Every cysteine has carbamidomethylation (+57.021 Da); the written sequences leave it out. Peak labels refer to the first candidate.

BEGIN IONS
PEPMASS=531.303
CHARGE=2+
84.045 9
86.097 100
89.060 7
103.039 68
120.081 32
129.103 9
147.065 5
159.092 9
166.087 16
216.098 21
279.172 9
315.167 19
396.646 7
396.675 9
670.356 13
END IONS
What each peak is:
84.045	Imm-Q-NH3
86.097	Imm-L/I
120.081	Imm-F
166.087	y1
216.098	b2
279.172	y2
315.167	b3
670.356	b7
Assignment: SQVVAGQILF
Assignment confidence: firm, 99%
Also possible: nothing close
Modifications: none
Formula: C49H80N12O14
Explained intensity: 66%
Observed mass: 1060.591 Da
Cleavage: one end was not made by the enzyme

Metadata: The specimen is from Rattus norvegicus. The sample: method: nanoLC-MS/MS, data-dependent acquisition, label-free. enzyme=trypsin.